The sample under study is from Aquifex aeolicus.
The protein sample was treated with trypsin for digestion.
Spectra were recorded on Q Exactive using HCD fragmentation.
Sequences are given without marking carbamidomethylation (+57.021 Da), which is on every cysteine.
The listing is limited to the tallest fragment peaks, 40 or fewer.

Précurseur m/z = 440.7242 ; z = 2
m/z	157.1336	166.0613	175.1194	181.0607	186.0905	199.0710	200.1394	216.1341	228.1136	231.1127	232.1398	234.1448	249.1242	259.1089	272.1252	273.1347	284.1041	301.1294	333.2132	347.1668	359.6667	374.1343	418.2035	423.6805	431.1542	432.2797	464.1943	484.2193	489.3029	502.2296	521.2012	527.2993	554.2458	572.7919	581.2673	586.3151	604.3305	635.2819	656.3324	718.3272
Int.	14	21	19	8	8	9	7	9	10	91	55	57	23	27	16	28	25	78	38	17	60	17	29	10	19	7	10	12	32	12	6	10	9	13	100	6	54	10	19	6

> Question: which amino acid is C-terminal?
Lysine [K].

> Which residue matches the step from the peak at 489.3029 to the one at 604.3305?
The gap equals 115.0276 and corresponds to aspartate (D), which has a residue mass of 115.0269.

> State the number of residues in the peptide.
8 residues.

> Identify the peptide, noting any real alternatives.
{"EFDGVVSK": "very strong"}

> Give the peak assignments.
234.1448 y2 +SK | 333.2132 y3 +V | 432.2797 y4 +V | 489.3029 y5 +G | 604.3305 y6 +D | 216.1341 y2-H2O | 586.3151 y6-H2O | 259.1089 b2-H2O | 374.1343 b3-H2O | 431.1542 b4-H2O | 249.1242 a2 | 272.1252 DGV internal

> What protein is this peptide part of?
Phenylalanine--tRNA ligase beta subunit (pheT, O67620), residues 108 to 115.